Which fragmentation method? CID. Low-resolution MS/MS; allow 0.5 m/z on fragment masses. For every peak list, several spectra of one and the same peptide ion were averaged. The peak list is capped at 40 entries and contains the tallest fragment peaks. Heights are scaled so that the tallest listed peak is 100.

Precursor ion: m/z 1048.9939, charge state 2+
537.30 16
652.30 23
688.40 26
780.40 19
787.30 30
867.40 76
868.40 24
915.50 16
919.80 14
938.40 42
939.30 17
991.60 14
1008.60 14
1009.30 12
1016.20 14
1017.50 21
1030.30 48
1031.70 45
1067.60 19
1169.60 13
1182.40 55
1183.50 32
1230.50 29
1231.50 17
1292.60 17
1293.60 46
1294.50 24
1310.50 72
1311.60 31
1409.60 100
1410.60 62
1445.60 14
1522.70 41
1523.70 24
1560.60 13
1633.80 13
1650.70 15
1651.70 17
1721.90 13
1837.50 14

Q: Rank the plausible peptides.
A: M[Oxidation]DLAQIVQDEASQDNYLK - 0.99

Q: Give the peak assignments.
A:
m/z 1409.60: y12
m/z 867.40: y7
m/z 1310.50: y11
m/z 1410.60: y12 isotope
m/z 1182.40: y10
m/z 1030.30: b9
m/z 938.40: y8
m/z 1522.70: y13
m/z 1183.50: y10 isotope
m/z 1311.60: y11 isotope
m/z 787.30: b7
m/z 1230.50: b11
m/z 688.40: b6
m/z 868.40: y7 isotope
m/z 1523.70: y13 isotope
m/z 652.30: y5
m/z 780.40: y6
m/z 1067.60: y9
m/z 1231.50: b11 isotope
m/z 1651.70: y14 isotope
m/z 1292.60: y11-H2O
m/z 939.30: y8 isotope
m/z 537.30: y4
m/z 915.50: b8
m/z 1650.70: y14
m/z 1445.60: b13
m/z 1560.60: b14
m/z 1633.80: y14-NH3
m/z 1721.90: y15